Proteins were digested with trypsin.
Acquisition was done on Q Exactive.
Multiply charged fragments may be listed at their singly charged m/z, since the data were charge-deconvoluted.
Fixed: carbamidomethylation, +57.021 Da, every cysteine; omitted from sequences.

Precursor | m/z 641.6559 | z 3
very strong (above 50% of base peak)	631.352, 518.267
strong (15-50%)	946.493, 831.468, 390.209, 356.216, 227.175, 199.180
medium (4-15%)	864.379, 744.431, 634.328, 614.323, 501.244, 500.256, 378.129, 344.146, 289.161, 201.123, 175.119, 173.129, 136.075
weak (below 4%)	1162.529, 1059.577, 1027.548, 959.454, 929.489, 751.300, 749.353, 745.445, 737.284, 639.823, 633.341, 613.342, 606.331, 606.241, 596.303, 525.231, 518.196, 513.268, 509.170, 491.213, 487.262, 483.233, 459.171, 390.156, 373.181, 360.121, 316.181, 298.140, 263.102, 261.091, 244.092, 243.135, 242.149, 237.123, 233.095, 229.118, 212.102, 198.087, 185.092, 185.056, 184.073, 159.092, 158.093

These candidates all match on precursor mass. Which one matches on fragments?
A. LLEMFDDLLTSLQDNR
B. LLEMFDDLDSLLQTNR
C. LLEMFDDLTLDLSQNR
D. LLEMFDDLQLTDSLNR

Result: B, LLEMFDDLDSLLQTNR. Matched b and y ions per candidate: 10 for A, 16 for B, 10 for C and 10 for D.

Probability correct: 0.99
Assigned peaks: y1 at 175.119 | y2 at 289.161 | y3 at 390.209 | y4 at 518.267 | y5 at 631.352 | y5++ at 316.181 | y6 at 744.431 | y7 at 831.468 | y8 at 946.493 | y9 at 1059.577 | b2 at 227.175 | b3 at 356.216 | b4 at 487.262 | b5 at 634.328 | b6 at 749.353 | b7 at 864.379 | y1-NH3 at 158.093 | y3-NH3 at 373.181 | y4-H2O at 500.256 | y4-NH3 at 501.244 | y5-H2O at 613.342 | y5-NH3 at 614.323 | b8-H2O at 959.454 | a2 at 199.180 | a5 at 606.331 | internal-SL-CO at 173.129 | internal-SL at 201.123 | internal-DL at 229.118 | internal-EM-CO at 233.095 | internal-LQ at 242.149 | internal-LE at 243.135 | internal-EM at 261.091 | internal-FD at 263.102 | internal-DDL at 344.146 | internal-FDD at 378.129 | internal-DDLD at 459.171 | internal-FDDL at 491.213 | internal-MFDD at 509.170